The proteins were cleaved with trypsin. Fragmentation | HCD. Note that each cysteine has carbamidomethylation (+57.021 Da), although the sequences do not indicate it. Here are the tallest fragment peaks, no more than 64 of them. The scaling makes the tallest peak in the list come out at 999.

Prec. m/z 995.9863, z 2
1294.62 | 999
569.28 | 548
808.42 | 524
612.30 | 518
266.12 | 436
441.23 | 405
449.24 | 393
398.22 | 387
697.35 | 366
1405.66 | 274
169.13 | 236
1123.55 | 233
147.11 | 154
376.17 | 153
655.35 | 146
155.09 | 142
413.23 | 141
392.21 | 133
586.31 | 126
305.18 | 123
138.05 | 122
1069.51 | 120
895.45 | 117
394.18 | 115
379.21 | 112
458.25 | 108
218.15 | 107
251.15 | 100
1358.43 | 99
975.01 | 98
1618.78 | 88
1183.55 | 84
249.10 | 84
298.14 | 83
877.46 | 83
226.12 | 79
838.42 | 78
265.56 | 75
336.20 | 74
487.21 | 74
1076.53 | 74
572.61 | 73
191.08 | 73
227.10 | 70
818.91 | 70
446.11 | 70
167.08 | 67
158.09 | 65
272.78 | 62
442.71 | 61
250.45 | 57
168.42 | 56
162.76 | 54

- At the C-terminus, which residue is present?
  Lysine, written K.

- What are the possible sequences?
  #1 (+43.01)-FIHQQPQSSSPVYGSSAK (prob. 0.99)

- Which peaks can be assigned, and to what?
  147.11: y1; 218.15: y2; 305.18: y3; 392.21: y4; 449.24: y5; 612.30: y6; 808.42: y8; 895.45: y9; 1069.51: y11; 1294.62: y13; 191.08: b1; 441.23: b3; 569.28: b4; 697.35: b5; 1183.55: b10; 1405.66: y14-NH3; 413.23: a3; 226.12: internal QP; 251.15: internal IH; 266.12: internal HQ; 379.21: internal IHQ; 394.18: internal HQQ

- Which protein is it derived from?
  Paxillin (PXN, P49023), residues 76 to 93.

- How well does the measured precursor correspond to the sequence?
  Referenced to the computed m/z of 995.9845, the error is +1.8 ppm.

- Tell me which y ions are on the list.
  y1, y2, y3, y4, y5, y6, y8, y9, y11 and y13.